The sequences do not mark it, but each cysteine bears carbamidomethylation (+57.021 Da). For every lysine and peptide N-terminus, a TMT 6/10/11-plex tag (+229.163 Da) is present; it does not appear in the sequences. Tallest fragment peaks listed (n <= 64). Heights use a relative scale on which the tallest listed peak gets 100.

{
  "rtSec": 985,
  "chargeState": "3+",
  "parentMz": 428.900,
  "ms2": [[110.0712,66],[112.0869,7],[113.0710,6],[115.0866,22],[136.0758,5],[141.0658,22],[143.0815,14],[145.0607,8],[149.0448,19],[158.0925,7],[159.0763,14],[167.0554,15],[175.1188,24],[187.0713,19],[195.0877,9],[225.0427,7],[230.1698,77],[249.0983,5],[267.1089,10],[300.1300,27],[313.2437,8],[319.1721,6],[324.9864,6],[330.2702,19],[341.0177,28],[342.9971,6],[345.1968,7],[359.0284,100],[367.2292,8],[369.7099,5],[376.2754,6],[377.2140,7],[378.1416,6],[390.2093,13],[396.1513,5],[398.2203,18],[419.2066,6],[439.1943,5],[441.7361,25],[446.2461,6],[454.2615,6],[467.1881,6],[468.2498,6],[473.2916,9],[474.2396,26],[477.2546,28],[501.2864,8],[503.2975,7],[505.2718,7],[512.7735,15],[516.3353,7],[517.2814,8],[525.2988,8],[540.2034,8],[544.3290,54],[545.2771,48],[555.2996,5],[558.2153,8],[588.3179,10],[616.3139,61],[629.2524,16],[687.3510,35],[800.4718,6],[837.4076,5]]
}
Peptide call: HSAQELAGSR - very likely
Modified residues: only the fixed ones
Intensity explained: 21%
Cleavages seen: 7 of 9
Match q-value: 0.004
Protein match: Hydroxymethylglutaryl-CoA synthase, mitochondrial (Hmgcs2, P54869)
Protein's organism: Mus musculus
Observed mass: 1283.678 Da
Order not fixed by the main ion series: Q4-E5, G8-S9
Marked peaks: y1 (175.12) | y3 (319.17) | y4 (390.21) | y5 (503.30) | b1 (367.23) | b2 (454.26) | b3 (525.30) | y1-NH3 (158.09) | imm. H (110.07) | imm. R-NH3 (112.09) | tag ion (230.17)

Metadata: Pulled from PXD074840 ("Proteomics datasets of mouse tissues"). The sample under study is from Mus musculus. Sample details: strain: C57BL/6N; sex: male and female mixed in TMT set. Proteins were subjected to digestion with trypsin. Run on Orbitrap Exploris 240, fragmented with HCD.